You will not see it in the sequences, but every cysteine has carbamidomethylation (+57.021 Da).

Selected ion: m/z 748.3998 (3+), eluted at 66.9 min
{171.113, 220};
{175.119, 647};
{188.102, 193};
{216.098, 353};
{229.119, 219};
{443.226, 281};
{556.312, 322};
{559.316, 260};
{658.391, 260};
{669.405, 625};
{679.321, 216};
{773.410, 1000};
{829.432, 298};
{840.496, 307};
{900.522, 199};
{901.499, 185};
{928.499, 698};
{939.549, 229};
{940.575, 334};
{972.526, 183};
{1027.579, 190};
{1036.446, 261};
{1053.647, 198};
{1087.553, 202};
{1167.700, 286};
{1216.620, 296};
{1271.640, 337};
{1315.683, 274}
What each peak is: 175.119 [y1 +R]; 559.316 [y5]; 658.391 [y6 +V]; 773.410 [y7 +D]; 901.499 [y8 +K]; 1087.553 [y10 +DA]; 1216.620 [y11 +E]; 1315.683 [y12 +V]; 556.312 [b5]; 669.405 [b6 +I]; 829.432 [b7 +C]; 928.499 [b8 +V]; 1027.579 [b9 +V]; 1271.640 [b11 +ED]; 171.113 [int. VA]; 188.102 [int. SQ-CO]; 216.098 [int. SQ]; 229.119 [int. VE]
Proposed peptide: RSQALICVVEDAKDVAAIER
Estimated confidence: 0.85
Not ruled out: RNATLICVVEDAKDVAAIER (prob. 0.10)
Formula: C94H163N29O32S
Theoretical neutral mass: 2242.1740 Da
Mass error: +1.6 ppm
Explained intensity: 73%
Backbone bonds with an ion: 12 of 19
From protein: Recombination mediator RecR (recR, A0ACD4B3I4)

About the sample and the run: Taxonomy: Microbacterium sp. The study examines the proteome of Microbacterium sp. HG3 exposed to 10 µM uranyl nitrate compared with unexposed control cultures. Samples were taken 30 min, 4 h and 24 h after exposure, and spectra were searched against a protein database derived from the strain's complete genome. Conditions of this sample: strain: HG3. Enzymatic digestion was performed using trypsin. The instrument was Q Exactive HF.